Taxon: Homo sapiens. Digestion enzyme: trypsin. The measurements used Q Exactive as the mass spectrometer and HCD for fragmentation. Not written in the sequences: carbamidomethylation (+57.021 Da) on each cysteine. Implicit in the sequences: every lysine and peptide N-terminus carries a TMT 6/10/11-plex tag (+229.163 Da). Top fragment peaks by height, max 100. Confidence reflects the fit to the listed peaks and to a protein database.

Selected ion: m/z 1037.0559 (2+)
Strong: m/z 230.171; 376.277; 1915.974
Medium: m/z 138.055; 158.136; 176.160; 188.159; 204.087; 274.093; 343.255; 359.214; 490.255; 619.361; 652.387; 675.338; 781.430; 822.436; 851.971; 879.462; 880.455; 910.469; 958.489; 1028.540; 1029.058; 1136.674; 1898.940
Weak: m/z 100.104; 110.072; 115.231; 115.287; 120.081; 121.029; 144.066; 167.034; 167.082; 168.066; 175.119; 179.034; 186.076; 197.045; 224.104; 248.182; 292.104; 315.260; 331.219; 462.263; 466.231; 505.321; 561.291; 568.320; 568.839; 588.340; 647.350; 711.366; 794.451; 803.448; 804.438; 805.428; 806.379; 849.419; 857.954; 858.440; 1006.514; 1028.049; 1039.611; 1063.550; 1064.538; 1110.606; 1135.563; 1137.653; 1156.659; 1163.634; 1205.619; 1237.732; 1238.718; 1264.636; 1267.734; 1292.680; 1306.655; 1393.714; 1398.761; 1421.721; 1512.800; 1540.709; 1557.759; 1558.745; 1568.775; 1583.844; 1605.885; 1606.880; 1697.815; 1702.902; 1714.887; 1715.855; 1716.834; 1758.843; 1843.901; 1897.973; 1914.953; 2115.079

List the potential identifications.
{"EMANMKEEFEK": "99%"}

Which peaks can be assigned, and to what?
120.081: F immonium, 230.171: whole tag, 331.219: a1, 359.214: b1, 376.277: y1, 462.263: a2, 490.255: b2, 505.321: y2, 561.291: b3, 652.387: y3, 675.338: b4, 711.366: b8++, 781.430: y4, 806.379: b5, 849.419: b10++, 857.954: y10++, 910.469: y5, 1028.049: prec-H2O++, 1028.540: prec-NH3++, 1163.634: b6, 1267.734: y6, 1292.680: b7, 1398.761: y7, 1421.721: b8, 1512.800: y8, 1568.775: b9, 1583.844: y9, 1697.815: b10, 1714.887: y10

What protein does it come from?
Myosin-4 (MYH4, Q9Y623), residues 852 to 862; the same sequence is also encoded elsewhere (other genes: 1).

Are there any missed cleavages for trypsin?
Cleavage was missed after K6, for a total of 1.

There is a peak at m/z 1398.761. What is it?
The signal at m/z 1398.761 corresponds to y7, namely the last 7 residues (MKEEFEK), charge 1+.

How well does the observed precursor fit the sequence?
The calculated m/z comes out at 1037.0518, for an error of +3.9 ppm.